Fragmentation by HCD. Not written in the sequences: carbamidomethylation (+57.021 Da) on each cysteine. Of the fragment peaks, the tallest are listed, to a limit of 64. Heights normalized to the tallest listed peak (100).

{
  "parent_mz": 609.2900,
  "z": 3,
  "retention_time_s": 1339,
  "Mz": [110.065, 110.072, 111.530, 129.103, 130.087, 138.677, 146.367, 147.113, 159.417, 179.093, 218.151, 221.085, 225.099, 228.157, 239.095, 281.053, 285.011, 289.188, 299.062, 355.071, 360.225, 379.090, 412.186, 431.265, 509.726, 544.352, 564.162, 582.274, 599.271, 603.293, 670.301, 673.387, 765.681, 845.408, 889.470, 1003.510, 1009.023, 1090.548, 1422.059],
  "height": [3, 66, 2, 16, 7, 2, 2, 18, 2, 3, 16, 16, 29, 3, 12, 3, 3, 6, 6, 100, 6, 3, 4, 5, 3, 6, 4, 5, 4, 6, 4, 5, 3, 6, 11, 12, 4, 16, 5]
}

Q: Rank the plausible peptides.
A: HSSLSSHSNSEELAAAAK - 90%

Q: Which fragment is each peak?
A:
ion	m/z
y1	147.113
y2	218.151
y3	289.188
y4	360.225
y5	431.265
y6	544.352
y7	673.387
y9	889.470
y10	1003.510
y11	1090.548
b2	225.099
b6	599.271
b8^2	412.186
y1-18	129.103
y1-17	130.087
precursor-18^3	603.293
imm H	110.072

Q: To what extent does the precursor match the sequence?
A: By calculation the m/z is 609.2940, which means an error of -6.6 ppm.